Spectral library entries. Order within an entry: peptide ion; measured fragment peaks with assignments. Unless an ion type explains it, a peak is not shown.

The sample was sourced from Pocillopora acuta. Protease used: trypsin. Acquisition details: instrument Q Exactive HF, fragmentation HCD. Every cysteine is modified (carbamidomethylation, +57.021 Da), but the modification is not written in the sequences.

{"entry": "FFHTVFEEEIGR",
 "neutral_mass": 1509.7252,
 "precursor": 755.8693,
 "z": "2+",
 "mz_values": [110.072, 120.081, 175.119, 432.203, 599.796, 608.801, 732.351, 879.421, 978.489, 1079.536],
 "intensity_values": [100, 98, 32, 30, 49, 20, 17, 46, 43, 59],
 "label": ["Imm-H", "Imm-F", "y1", "b3", "y10-H2O++", "y10++", "y6", "y7", "y8", "y9"]}
Certainty: 0.99

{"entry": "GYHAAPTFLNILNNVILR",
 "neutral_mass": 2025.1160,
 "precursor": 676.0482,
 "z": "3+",
 "mz_values": [175.119, 200.139, 228.134, 233.165, 261.159, 288.204, 401.287, 429.187, 500.224, 614.400, 680.315, 698.322, 711.418, 728.442, 827.378, 841.527, 845.393, 930.488, 954.620, 958.477, 1068.651, 1072.521],
 "intensity_values": [34, 14, 23, 18, 13, 15, 18, 19, 43, 18, 16, 11, 12, 89, 17, 100, 48, 10, 20, 18, 32, 42],
 "label": ["y1", "int. LN-CO", "int. LN", "int. FL-CO", "int. FL", "y2", "y3", "b4", "b5", "y5", "b7-H2O", "b7", "y6-NH3", "y6", "b8-H2O", "y7", "b8", "a9", "y8", "b9", "y9", "b10"]}
Certainty: 0.99

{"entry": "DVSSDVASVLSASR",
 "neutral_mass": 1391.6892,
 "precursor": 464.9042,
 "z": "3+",
 "mz_values": [175.119, 187.108, 215.103, 290.100, 333.188, 420.220, 533.306, 719.404, 790.443],
 "intensity_values": [42, 100, 29, 19, 15, 65, 54, 25, 21],
 "label": ["y1", "a2", "b2", "int. SSD", "y3", "y4", "y5", "y7", "y8"]}
Certainty: 0.99